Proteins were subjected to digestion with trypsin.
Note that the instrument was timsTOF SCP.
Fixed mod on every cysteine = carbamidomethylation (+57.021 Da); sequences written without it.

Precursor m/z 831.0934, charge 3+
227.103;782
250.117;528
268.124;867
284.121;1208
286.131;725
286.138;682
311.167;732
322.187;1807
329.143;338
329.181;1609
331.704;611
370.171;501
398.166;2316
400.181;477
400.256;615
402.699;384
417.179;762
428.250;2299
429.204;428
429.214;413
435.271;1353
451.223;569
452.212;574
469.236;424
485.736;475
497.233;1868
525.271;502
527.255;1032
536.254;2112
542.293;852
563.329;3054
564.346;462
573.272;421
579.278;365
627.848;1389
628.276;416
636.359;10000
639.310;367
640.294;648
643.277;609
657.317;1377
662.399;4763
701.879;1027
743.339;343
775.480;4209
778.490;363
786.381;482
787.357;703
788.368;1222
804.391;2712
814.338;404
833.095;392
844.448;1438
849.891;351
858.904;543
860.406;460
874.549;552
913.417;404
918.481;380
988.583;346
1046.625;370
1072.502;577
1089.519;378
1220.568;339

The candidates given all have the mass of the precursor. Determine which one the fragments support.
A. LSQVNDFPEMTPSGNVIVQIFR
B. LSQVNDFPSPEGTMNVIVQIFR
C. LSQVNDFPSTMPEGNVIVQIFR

C, that is, LSQVNDFPSTMPEGNVIVQIFR.

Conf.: very strong
Fragment matches: 636.359 y11²⁺, 662.399 y5, 775.480 y6, 563.329 y4, 804.391 b7, 398.166 int(PEGN), 428.250 b4, 497.233 int(PEGNV), 322.187 y2, 329.181 b3, 844.448 y15²⁺, 627.848 y11-NH3²⁺, 657.317 b6, 435.271 y3, 701.879 y12²⁺, 542.293 b5, 227.103 int(PE), 417.179 int(PSTM), 311.167 b3-H2O, 787.357 b7-NH3, 286.138 int(PST), 640.294 b6-NH3, 400.256 a4, 331.704 y5²⁺, 643.277 int(PSTMPE), 1072.502 b10-NH3, 874.549 y7, 525.271 b5-NH3, 786.381 b7-H2O, 400.181 int(EGNV), 1089.519 b10, 639.310 b6-H2O, 988.583 y8, 1220.568 b11, 329.143 int(VND)